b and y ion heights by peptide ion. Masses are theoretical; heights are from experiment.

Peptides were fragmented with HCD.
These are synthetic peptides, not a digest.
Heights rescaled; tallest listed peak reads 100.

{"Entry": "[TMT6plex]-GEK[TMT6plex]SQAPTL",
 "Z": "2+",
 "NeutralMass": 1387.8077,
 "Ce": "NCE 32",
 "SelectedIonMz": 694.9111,
 "MZ": [233.150,287.192,330.202,401.239,416.234,430.766,494.795,530.314,578.840,629.364,773.492,860.524,973.588,988.583,1059.620,1102.631],
 "y": [7.0,1.0,30.0,5.0,6.0,5.0,37.0,100.0,12.0,39.0,3.0,2.0,3.0,12.0,21.0,1.0],
 "assignment": ["y2+","b1+","y3+","y4+","b2+","b4++","b5++","b6++","b7++","b8++","b3+","b4+","y7+","b5+","b6+","y8+"]}

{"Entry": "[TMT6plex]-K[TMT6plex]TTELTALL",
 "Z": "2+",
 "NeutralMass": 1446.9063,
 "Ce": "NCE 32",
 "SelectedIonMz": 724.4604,
 "MZ": [245.186,459.787,516.329,566.853,587.428,602.371,658.913,918.566,1031.650,1132.698,1203.735],
 "y": [5.0,13.0,16.0,53.0,2.0,100.0,47.0,5.0,5.0,4.0,7.0],
 "assignment": ["y2+","b4++","b5++","b6++","b1+","b7++","b8++","b4+","b5+","b6+","b7+"]}

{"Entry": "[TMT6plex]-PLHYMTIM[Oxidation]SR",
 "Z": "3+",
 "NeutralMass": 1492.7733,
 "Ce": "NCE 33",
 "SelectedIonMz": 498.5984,
 "MZ": [175.119,261.639,262.151,289.187,370.718,409.186,436.239,440.307,486.762,522.270,527.744,577.366,623.318,740.429,754.359,871.470,917.422],
 "y": [11.0,1.0,4.0,99.0,52.0,6.0,11.0,100.0,6.0,10.0,3.0,90.0,40.0,6.0,32.0,2.0,11.0],
 "assignment": ["y1+","y4++","y2+","b3++","b4++","y3+","b5++","b2+","b6++","y4+","y8++","b3+","y5+","b4+","y6+","b5+","y7+"]}

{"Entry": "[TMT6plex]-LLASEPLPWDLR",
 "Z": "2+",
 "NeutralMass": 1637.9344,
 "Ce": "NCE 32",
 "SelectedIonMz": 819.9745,
 "MZ": [175.119,288.203,343.254,403.230,456.338,527.375,614.407,686.362,743.450,799.446,840.503,896.499,953.587,1025.542,1112.573,1183.611,1236.719,1296.695,1351.746,1464.830],
 "y": [11.0,100.0,31.0,2.0,24.0,20.0,9.0,9.0,42.0,2.0,5.0,36.0,29.0,5.0,16.0,21.0,1.0,24.0,40.0,3.0],
 "assignment": ["y1+","y2+","b1+","y3+","b2+","b3+","b4+","y5+","b5+","y6+","b6+","y7+","b7+","y8+","y9+","y10+","b9+","y11+","b10+","b11+"]}

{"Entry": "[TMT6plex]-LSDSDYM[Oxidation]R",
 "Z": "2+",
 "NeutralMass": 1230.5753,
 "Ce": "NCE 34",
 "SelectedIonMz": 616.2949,
 "MZ": [175.119,322.154,343.254,430.286,485.218,545.313,632.345,687.277,747.372,802.304,889.336,910.436,1057.471],
 "y": [36.0,1.0,22.0,5.0,36.0,60.0,5.0,16.0,100.0,1.0,5.0,17.0,4.0],
 "assignment": ["y1+","y2+","b1+","b2+","y3+","b3+","b4+","y5+","b5+","y6+","y7+","b6+","b7+"]}

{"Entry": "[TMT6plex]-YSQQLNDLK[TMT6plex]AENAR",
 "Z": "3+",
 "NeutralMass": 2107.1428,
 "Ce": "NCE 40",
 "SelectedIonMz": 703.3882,
 "MZ": [175.119,246.156,360.199,393.234,459.272,480.266,489.242,515.814,560.279,573.327,608.324,630.349,686.891,736.383,750.920,774.943,810.461,814.950,849.467,858.466,874.983,917.537,932.004,963.510,967.523,1030.621,1078.537,1145.648,1191.621,1259.691,1372.775,1500.833,1628.892,1715.924],
 "y": [63.0,14.0,40.0,53.0,8.0,43.0,13.0,100.0,32.0,7.0,63.0,9.0,10.0,67.0,6.0,17.0,6.0,6.0,21.0,31.0,9.0,13.0,12.0,13.0,26.0,23.0,51.0,10.0,12.0,22.0,13.0,5.0,1.0,2.0],
 "assignment": ["y1+","y2+","y3+","b1+","y6++","b2+","y4+","y7++","y5+","y8++","b3+","y9++","y10++","b4+","y11++","b9++","b10++","y12++","b5+","y13++","b11++","y6+","b12++","b6+","b13++","y7+","b7+","y8+","b8+","y9+","y10+","y11+","y12+","y13+"]}

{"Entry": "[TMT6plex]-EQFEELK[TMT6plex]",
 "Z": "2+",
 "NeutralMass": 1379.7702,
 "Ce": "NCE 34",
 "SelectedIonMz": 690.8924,
 "MZ": [359.213,376.276,487.271,489.360,618.402,634.340,747.445,763.382,892.425,894.513,1005.509,1022.572],
 "y": [100.0,87.5,92.5,60.0,45.0,42.5,35.0,67.5,85.0,30.0,35.0,22.5],
 "assignment": ["b1+","y1+","b2+","y2+","y3+","b3+","y4+","b4+","b5+","y5+","b6+","y6+"]}

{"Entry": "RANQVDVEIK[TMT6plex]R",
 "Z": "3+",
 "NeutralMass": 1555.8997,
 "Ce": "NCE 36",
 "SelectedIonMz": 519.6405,
 "MZ": [175.119,228.146,323.234,342.188,387.755,437.290,470.247,494.803,544.337,569.315,608.367,665.388,684.342,691.901,700.907,774.503,783.411,873.572,912.453,988.599,1025.537],
 "y": [31.0,1.0,17.0,4.0,2.0,100.0,12.0,2.0,3.0,5.0,4.0,9.0,82.0,24.0,55.0,3.0,6.0,2.0,17.0,5.0,5.0],
 "assignment": ["y1+","b2+","y3++","b3+","y4++","y5++","b4+","y6++","y7++","b5+","y8++","y9++","b6+","b10++","y10++","y4+","b7+","y5+","b8+","y6+","b9+"]}

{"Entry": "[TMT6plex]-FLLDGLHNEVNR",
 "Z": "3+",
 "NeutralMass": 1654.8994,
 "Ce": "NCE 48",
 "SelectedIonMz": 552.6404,
 "MZ": [175.119,289.162,377.239,384.691,388.230,490.323,513.303,517.273,527.257,603.407,631.316,718.434,768.375,775.455,888.539,938.480,1053.507],
 "y": [41.0,10.0,100.0,11.0,22.0,82.0,2.0,20.0,2.0,33.0,39.0,25.0,8.0,28.0,5.0,3.0,2.0],
 "assignment": ["y1+","y2+","b1+","y6++","y3+","b2+","b7++","y4+","y9++","b3+","y5+","b4+","y6+","b5+","b6+","y8+","y9+"]}

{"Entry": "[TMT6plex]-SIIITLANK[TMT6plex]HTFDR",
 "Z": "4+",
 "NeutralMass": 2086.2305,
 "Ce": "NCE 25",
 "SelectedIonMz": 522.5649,
 "MZ": [175.119,406.558,430.286,444.252,477.935,515.630,516.793,517.333,538.262,543.370,551.015,573.815,609.333,638.380,656.454,665.875,675.321,706.966,716.399,757.502,772.941],
 "y": [40.0,10.0,30.0,20.0,20.0,20.0,10.0,20.0,10.0,70.0,10.0,50.0,100.0,80.0,30.0,50.0,20.0,10.0,100.0,30.0,20.0],
 "assignment": ["y1+","y8+++","b2+","y9+++","y10+++","y11+++","y6++","b10+++","y4+","b3+","b11+++","y7++","y8++","b13+++","b4+","y9++","y5+","b9++","y10++","b5+","y11++"]}

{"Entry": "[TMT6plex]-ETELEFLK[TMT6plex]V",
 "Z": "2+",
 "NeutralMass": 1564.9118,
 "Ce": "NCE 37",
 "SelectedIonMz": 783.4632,
 "MZ": [359.213,460.260,475.344,588.428,589.303,702.387,724.924,735.497,831.430,864.539,977.623,978.498,1091.582,1106.666,1207.714],
 "y": [74.0,28.0,69.0,38.0,81.0,48.0,79.0,60.0,100.0,31.0,25.0,66.0,43.0,12.0,27.0],
 "assignment": ["b1+","b2+","y2+","y3+","b3+","b4+","b8++","y4+","b5+","y5+","y6+","b6+","b7+","y7+","y8+"]}

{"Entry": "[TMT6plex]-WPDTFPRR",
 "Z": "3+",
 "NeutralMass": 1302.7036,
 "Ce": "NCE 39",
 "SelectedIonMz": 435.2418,
 "MZ": [175.119,214.640,288.174,331.220,338.698,396.212,416.250,428.273,444.738,513.302,565.303,575.341,628.329,676.389,729.377,791.416,888.469],
 "y": [68.0,31.0,14.0,2.0,100.0,3.0,79.0,36.0,41.0,1.0,2.0,3.0,67.0,5.0,10.0,2.0,5.0],
 "assignment": ["y1+","y3++","y4++","y2+","y5++","y6++","b1+","y3+","y7++","b2+","b7++","y4+","b3+","y5+","b4+","y6+","y7+"]}

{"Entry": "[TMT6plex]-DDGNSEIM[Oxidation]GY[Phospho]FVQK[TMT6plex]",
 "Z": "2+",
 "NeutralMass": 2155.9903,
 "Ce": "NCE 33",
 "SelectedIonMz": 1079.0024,
 "MZ": [345.197,376.276,460.224,504.334,517.246,603.403,631.289,718.320,750.471,847.363,960.447,993.501,1050.522,1107.483,1197.558,1310.642,1407.534,1526.716,1554.602,1653.671,1697.781,1781.729,1812.808],
 "y": [41.0,78.0,100.0,48.0,8.0,18.0,22.0,14.0,20.0,48.0,43.0,7.0,27.0,13.0,9.0,6.0,3.0,4.0,2.0,3.0,8.0,3.0,3.0],
 "assignment": ["b1+","y1+","b2+","y2+","b3+","y3+","b4+","b5+","y4+","b6+","b7+","y5+","y6+","b8+","y7+","y8+","b10+","y10+","b11+","b12+","y12+","b13+","y13+"]}